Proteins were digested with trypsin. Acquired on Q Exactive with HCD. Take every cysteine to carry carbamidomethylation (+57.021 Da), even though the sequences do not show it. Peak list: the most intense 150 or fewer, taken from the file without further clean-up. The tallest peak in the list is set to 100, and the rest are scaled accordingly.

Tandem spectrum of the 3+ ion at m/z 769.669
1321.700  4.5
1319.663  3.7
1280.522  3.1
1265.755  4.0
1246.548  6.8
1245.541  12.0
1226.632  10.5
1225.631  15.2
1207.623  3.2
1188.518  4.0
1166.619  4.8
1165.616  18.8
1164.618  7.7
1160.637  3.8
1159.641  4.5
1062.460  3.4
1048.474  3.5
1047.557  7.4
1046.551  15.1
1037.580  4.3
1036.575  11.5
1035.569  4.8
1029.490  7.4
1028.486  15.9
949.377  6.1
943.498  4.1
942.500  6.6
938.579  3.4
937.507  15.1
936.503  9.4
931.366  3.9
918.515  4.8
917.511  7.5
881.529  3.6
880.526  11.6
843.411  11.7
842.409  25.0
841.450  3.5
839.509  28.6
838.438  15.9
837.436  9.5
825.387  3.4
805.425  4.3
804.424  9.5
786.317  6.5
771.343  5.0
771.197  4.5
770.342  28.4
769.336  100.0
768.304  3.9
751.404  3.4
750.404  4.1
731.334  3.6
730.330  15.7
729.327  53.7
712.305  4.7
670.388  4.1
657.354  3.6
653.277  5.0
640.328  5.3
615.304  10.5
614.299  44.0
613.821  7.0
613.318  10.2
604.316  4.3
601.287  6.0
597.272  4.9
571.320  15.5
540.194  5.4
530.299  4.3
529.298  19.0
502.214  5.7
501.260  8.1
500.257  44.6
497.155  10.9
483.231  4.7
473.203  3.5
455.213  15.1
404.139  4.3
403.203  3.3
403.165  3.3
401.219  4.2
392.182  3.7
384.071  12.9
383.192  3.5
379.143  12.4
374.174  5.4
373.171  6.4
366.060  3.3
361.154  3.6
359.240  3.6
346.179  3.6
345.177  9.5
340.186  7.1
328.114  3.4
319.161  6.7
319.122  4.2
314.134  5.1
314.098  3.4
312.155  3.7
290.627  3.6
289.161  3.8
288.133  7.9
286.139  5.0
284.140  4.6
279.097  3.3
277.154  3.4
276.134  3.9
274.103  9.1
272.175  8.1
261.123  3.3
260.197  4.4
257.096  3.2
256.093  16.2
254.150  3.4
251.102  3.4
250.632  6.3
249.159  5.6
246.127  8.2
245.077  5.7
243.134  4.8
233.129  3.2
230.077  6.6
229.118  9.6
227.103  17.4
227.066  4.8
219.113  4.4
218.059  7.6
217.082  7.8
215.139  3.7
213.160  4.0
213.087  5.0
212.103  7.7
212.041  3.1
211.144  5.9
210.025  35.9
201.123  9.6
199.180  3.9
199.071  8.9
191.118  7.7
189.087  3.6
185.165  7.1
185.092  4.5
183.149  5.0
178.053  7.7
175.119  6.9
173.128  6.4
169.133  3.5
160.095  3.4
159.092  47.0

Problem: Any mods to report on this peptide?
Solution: No.

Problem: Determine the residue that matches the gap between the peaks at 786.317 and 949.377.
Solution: The gap equals 163.060 and corresponds to tyrosine (Y), which has a residue mass of 163.063.

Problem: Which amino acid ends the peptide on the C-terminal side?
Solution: R (arginine).

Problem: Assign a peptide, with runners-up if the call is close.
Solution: EDSPELDYLGCWIDNPNNR
Certainty: 99%

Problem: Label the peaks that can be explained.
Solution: immonium W = 159.092 | immonium W 13C = 160.095 | y(1) = 175.119 | a(2) = 217.082 | b(2)-H2O = 227.066 | b(2) = 245.077 | y(4)^2+ = 250.632 | y(2) = 289.161 | b(3)-H2O = 314.098 | int. SPE = 314.134 | int. PEL = 340.186 | int. LDY = 392.182 | y(3) = 403.203 | int. GCW = 404.139 | int. PELD = 455.213 | y(4)-NH3 = 483.231 | y(4) = 500.257 | y(4) 13C = 501.260 | b(5)-H2O = 540.194 | y(5)-NH3 = 597.272 | y(5) = 614.299 | y(5) 13C = 615.304 | b(6)-H2O = 653.277 | y(6)-NH3 = 712.305 | y(6) = 729.327 | y(6) 13C = 730.330 | y(6) 13C2 = 731.334 | b(7) = 786.317 | y(7)-NH3 = 825.387 | y(7) = 842.409 | y(7) 13C = 843.411 | b(8)-H2O = 931.366 | b(8) = 949.377 | y(8) = 1028.486 | y(8) 13C = 1029.490 | b(9) = 1062.460 | y(9) = 1188.518 | y(10) = 1245.541 | y(10) 13C = 1246.548
Another precursor seems to contribute: AFCIELFQPIGDK [z=2] - b(2) = 219.113 | y(3) = 319.161 | b(3) = 379.143 | y(5) = 529.298 | y(6) = 657.354 | y(7) = 804.424 | y(8) = 917.511 | y(9) = 1046.551 | y(10) = 1159.641 | y(11) = 1319.663